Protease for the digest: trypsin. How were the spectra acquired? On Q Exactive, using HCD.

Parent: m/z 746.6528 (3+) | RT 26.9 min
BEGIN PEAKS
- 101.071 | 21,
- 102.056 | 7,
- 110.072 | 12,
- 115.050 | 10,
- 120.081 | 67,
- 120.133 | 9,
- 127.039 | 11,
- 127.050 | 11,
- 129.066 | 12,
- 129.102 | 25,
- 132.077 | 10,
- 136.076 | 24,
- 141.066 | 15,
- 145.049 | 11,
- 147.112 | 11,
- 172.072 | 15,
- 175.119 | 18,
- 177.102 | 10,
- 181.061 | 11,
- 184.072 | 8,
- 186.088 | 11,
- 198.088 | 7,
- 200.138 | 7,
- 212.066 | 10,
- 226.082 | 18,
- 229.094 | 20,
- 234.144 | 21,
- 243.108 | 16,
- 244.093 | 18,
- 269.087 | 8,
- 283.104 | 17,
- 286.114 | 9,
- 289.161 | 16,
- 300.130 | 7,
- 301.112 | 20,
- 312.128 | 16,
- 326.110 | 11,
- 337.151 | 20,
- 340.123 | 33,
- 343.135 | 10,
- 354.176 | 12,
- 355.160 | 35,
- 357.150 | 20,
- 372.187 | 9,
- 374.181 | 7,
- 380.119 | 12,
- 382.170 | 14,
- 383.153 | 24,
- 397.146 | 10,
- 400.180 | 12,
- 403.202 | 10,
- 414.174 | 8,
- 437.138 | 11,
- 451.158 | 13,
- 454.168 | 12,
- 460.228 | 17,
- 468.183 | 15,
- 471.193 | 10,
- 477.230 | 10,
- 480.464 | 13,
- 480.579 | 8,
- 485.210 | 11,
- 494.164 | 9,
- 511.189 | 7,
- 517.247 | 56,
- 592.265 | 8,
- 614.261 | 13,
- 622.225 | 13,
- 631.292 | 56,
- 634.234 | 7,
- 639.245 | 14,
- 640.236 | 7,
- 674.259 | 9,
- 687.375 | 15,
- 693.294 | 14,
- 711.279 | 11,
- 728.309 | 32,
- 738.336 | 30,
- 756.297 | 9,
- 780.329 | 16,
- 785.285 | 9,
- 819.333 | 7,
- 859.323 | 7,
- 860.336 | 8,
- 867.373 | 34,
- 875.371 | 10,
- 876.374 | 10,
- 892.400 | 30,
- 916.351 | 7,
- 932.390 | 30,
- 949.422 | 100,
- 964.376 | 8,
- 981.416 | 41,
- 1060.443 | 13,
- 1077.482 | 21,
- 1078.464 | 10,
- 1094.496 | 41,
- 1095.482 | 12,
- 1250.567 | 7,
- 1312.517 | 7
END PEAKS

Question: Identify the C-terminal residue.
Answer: Arginine [R].

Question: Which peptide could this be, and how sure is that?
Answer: AGGGNQGNYGGNNQGFNNGGNNR [99%]

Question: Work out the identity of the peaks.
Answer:
- 101.07: a2
- 115.05: internal GG
- 120.08: imm F
- 129.07: b2
- 136.08: imm Y
- 172.07: internal GN
- 175.12: y1
- 186.09: b3
- 229.09: internal NN
- 243.11: b4
- 286.11: internal GNN
- 289.16: y2
- 300.13: internal GNQ
- 340.12: b5-NH3
- 343.14: internal GGNN
- 357.15: b5
- 403.20: y3
- 414.17: internal NQGN
- 460.23: y4
- 468.18: b6-NH3
- 485.21: b6
- 517.25: y5
- 614.26: y6-NH3
- 631.29: y6
- 639.25: b8-NH3
- 728.31: y7-NH3
- 819.33: b9
- 859.32: b10-NH3
- 875.37: y8-NH3
- 876.37: y8-NH3 13C
- 892.40: y8
- 916.35: b11-NH3
- 932.39: y9-NH3
- 949.42: y9
- 1077.48: y10

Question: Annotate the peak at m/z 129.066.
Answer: That peak, m/z 129.066, is b2: the first 2 residues (AG), charge 1+.

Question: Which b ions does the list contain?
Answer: b2, b3, b4, b5, b6 and b9.